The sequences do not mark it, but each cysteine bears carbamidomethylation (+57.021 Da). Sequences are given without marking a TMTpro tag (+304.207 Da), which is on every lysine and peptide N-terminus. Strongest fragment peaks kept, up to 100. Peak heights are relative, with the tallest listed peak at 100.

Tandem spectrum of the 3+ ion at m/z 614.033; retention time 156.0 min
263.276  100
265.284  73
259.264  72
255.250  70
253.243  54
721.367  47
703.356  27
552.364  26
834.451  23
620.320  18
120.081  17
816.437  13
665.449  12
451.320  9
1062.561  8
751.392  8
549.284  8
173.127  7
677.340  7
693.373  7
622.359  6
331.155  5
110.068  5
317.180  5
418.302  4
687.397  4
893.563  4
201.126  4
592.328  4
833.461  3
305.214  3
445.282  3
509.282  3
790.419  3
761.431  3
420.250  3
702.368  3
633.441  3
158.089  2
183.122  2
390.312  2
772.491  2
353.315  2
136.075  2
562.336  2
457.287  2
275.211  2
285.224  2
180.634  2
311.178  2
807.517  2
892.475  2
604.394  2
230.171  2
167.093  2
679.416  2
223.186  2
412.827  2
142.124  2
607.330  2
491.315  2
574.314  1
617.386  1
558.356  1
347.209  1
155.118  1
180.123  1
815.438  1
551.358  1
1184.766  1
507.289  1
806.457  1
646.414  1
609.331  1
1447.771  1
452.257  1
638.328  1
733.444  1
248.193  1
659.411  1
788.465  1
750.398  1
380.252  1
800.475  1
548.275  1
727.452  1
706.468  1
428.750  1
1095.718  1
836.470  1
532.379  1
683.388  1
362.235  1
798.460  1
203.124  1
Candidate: DEATIIDILTK - high
PTMs: only the fixed ones | Intensity explained: 28% | Bonds covered: 9 of 10 | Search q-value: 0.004 | Neutral mass: 1839.077 Da | Residues whose order the peaks leave open: D1-E2
Ions assigned: y1 +K 451.320, y2 +T 552.364, y3 +L 665.449, y5 +DI 893.563, y9²⁺ 646.414, b2 +DE 549.284, b3 +A 620.320, b4 +T 721.367, b5 +I 834.451, b7 +ID 1062.561, y7-H2O²⁺ 551.358, b4-H2O 703.356, b5-H2O 816.437, a3 592.328, a4 693.373, a5 806.457, intact tag 305.214

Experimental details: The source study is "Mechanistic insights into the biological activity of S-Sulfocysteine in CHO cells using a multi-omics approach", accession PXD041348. The sample derives from Cricetulus griseus. Experimental condition: run type: fraction series; strain: CHO-K1 GS; material: cells; extract: tryptic peptides, high pH reversed-phase fraction; fraction: fraction 3. Cleavage enzyme: trypsin. Source instrument: timsTOF Pro.